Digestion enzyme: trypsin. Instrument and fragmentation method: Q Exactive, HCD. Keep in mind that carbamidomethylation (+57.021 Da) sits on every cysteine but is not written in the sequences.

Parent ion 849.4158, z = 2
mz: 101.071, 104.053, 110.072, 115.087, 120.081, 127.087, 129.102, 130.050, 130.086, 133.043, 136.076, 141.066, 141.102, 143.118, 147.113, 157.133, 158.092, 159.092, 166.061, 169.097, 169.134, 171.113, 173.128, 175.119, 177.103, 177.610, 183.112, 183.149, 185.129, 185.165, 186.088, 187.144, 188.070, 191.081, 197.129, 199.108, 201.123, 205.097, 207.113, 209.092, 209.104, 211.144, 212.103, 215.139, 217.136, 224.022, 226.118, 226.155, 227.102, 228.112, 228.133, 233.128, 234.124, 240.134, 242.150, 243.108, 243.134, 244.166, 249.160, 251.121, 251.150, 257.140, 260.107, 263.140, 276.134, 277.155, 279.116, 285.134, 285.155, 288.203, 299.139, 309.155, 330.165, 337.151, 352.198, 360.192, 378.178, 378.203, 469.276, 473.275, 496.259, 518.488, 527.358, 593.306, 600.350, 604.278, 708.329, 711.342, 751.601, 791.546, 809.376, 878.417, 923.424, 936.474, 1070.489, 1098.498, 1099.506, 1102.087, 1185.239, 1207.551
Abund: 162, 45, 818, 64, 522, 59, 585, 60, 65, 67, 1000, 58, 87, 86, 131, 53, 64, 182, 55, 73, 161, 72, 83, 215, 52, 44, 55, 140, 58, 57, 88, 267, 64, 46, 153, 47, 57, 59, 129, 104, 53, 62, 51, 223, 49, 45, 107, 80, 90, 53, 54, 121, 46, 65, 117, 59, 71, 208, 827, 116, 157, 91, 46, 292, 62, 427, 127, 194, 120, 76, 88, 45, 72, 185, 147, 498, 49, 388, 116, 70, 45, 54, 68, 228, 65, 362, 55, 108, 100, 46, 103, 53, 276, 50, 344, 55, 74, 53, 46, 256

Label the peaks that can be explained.
263.140 y2
593.306 y5
708.329 y6
809.376 y7
923.424 y8
1070.489 y9
1207.551 y10
604.278 y10²⁺
711.342 y12²⁺
277.155 b2
378.203 b3
360.192 b3-H2O
473.275 b4-H2O
249.160 a2
187.144 int(IT-CO)
197.129 int(IT-H2O)
215.139 int(IT)
251.150 int(IH)
257.140 int(HF-CO)
285.134 int(HF)
352.198 int(TIH)
110.072 Imm-H
120.081 Imm-F
136.076 Imm-Y

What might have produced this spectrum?
- YITIHFNTDSSRPF - 99%

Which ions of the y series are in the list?
y2, y5, y6, y7, y8, y9, y10 and y12.

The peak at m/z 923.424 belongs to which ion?
The peak at m/z 923.424 is assigned to y8, which represents the last 8 residues (NTDSSRPF), charge 1+.

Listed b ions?
b2 and b3.